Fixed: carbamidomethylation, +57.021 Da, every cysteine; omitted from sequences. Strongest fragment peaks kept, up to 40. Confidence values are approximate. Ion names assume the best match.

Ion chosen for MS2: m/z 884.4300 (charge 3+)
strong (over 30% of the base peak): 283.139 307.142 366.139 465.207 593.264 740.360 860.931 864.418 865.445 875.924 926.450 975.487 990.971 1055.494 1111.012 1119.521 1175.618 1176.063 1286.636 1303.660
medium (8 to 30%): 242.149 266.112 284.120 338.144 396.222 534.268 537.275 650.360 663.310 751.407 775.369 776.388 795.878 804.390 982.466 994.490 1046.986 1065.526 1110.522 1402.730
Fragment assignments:
| m/z | ion |
|---|---|
| 242.149 | LQ internal |
| 283.139 | b2-18 |
| 284.120 | b2-17 |
| 396.222 | b3-18 |
| 537.275 | y4 |
| 650.360 | y5 |
| 740.360 | y12^2+ |
| 751.407 | y6 |
| 795.878 | y13-17^2+ |
| 804.390 | y13^2+ |
| 860.931 | y14^2+ |
| 865.445 | y7 |
| 926.450 | y15^2+ |
| 982.466 | y16-17^2+ |
| 990.971 | y16^2+ |
| 994.490 | y8 |
| 1046.986 | y17-17^2+ |
| 1055.494 | y17^2+ |
| 1065.526 | y9 |
| 1110.522 | y18-18^2+ |
| 1111.012 | y18-17^2+ |
| 1119.521 | y18^2+ |
| 1176.063 | y19^2+ |
Proposed peptides:
- (+43.01)-EKLQEEMLQREEAENTLQSFR (very high)
Formula: C110H179N33O41S; Monoisotopic mass: 2650.2657 Da; Explained intensity: 57%; Bonds covered: 14 of 20; Species: Homo sapiens; Measured neutral mass: 2650.268 Da

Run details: The analysed material came from Homo sapiens. Conditions of this sample: material: glioblastoma cell line cells. Precursor fragmentation: HCD.